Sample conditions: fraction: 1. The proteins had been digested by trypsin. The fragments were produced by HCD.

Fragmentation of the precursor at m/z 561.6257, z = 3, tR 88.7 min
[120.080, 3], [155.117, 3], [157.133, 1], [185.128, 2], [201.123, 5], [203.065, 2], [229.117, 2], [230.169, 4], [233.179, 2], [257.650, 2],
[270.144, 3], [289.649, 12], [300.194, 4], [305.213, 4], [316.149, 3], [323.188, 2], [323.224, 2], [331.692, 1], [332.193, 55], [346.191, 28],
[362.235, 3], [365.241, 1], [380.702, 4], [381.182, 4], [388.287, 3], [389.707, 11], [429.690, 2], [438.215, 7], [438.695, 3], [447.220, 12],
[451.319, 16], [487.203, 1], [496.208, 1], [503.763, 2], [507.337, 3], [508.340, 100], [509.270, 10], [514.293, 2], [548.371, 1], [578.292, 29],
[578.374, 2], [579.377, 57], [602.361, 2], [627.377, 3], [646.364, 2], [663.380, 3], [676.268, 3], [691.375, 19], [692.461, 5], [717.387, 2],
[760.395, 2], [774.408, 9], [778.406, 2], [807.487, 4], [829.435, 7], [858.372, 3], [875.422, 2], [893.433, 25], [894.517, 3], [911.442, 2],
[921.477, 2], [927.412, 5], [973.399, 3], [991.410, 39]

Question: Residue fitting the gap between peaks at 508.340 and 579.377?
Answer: Subtraction gives 71.037, which matches the residue mass of alanine (A) (71.037).

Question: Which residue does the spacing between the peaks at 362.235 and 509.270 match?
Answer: Gap: 147.035 | Match: methionine (M) with oxidation | Residue mass: 147.035

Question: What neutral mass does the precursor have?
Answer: Neutral mass: 1681.855 Da; formula: (m/z − 1.00728) × 3.

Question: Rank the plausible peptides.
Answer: [+304.2071]-GM[+15.9949]S[+79.9663]ISDLAGK[+304.2071]
Confidence: 0.99
Runners-up: -

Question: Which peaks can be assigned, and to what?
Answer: y2 (508.340), y3 (579.377), b6 (991.410), b3-H3PO4 (578.292), b6-H3PO4 (893.433), b4-H3PO4 (691.375), y1 (451.319), b2 (509.270), y4 (692.461), b6-CH4SO (927.412), internal IS (201.123), intact tag (305.213), y5 (807.487), b1 (362.235), internal ISD (316.149), b3 (676.268), b5-H2O (858.372), b6-H2O (973.399), y6 (894.517), internal SD (203.065), internal DL (229.117), b5-H3PO4 (778.406), internal LA (185.128), internal LA-CO (157.133)

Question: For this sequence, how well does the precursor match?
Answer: From the calculated m/z, 561.6275, an error of -3.2 ppm follows.

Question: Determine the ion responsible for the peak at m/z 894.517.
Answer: At m/z 894.517: y6, corresponding to the last 6 residues (SDLAGK), charge 1+.

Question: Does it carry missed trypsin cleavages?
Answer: No missed sites.

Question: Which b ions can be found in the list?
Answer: b1, b2, b3 and b6.